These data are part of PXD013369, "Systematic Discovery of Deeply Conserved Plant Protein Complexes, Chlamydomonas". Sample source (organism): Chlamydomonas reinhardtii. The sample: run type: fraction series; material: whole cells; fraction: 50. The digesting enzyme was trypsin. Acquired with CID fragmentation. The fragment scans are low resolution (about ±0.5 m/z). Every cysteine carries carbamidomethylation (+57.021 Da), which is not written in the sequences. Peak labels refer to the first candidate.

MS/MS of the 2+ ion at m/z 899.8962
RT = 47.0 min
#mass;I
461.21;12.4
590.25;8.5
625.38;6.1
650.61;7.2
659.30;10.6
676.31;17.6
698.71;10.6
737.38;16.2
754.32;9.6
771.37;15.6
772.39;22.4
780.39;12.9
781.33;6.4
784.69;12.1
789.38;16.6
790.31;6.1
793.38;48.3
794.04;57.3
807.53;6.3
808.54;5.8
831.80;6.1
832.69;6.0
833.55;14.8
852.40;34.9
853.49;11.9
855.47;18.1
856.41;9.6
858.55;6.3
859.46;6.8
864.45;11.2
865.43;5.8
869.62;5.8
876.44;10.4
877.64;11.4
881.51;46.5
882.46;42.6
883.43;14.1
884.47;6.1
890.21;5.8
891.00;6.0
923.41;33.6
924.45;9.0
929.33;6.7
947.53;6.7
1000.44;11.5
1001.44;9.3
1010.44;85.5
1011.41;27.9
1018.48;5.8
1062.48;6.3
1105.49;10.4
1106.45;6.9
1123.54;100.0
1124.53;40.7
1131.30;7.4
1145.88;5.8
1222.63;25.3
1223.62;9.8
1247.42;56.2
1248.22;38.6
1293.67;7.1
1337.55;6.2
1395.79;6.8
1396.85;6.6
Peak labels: {"y5": 590.25, "y6 +F": 737.38, "y7 +D": 852.40, "y8 +A": 923.41, "y9 +S": 1010.44, "y10 +L": 1123.54, "y11 +V": 1222.63, "y12 +A": 1293.67, "b6": 676.31, "b7 +L": 789.38, "b8 +S": 876.44, "b9 +A": 947.53, "b10 +D": 1062.48, "y10-H2O": 1105.49, "b6-NH3": 659.30, "b7-H2O": 771.37, "b7-NH3": 772.39, "b8-H2O": 858.55, "b8-NH3": 859.46, "precursor-H2O++": 891.00, "b7 isotope": 790.31, "y7 isotope": 853.49, "y8 isotope": 924.45, "y9 isotope": 1011.41, "y10 isotope": 1124.53, "y11 isotope": 1223.62}
First choice: FENDAVLSADFDEGNR, 99%
Modified residues: none | Calculated monoisotopic mass: 1797.7806 Da | Precursor neutral mass: 1797.778 Da | Order not shown by the fragments: F1-D4, D12-R16